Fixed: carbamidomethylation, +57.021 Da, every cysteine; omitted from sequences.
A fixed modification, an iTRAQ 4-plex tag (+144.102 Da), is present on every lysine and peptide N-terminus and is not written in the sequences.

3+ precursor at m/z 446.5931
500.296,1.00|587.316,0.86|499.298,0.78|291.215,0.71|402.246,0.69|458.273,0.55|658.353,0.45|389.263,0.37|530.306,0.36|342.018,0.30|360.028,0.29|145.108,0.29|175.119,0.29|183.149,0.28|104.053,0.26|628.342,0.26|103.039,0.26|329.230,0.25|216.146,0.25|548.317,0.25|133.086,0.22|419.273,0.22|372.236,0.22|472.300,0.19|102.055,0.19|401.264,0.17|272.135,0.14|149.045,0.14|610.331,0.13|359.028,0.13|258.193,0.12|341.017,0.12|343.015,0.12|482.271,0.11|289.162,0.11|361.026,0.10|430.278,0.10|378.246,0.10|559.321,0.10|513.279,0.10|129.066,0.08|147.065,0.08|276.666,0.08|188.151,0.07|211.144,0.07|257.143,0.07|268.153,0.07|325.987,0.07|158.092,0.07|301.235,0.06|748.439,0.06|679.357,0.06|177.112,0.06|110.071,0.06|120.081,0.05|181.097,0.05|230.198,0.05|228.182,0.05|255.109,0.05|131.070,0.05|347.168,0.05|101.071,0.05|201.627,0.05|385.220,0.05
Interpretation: INQPIEPLNR 99%
Elemental formula: C56[13C]3H100N17[15N]O17; Organism: Mus musculus; Measured neutral mass: 1336.757 Da; Order taken from the database: P4-I5
Identified fragments: y1 = 175.119, y2 = 289.162, y3 = 402.246, y3++ = 201.627, y4 = 499.298, y5 = 628.342, b1 = 258.193, b2 = 372.236, b3 = 500.296, y1-NH3 = 158.092, y2-NH3 = 272.135, y3-NH3 = 385.220, y4-NH3 = 482.271, y5-H2O = 610.331, a1 = 230.198, a3 = 472.300, imm. Q = 101.071, imm. E = 102.055, tag ion = 145.108

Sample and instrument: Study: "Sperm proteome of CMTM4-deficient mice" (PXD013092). The sample was sourced from Mus musculus. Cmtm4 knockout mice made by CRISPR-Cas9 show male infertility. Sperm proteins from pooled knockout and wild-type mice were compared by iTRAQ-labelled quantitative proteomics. Conditions of this sample: material: sperm; itraq mix: Cmtm4 knockout and wild type. Proteolysis: trypsin. The peptides were measured on Q Exactive.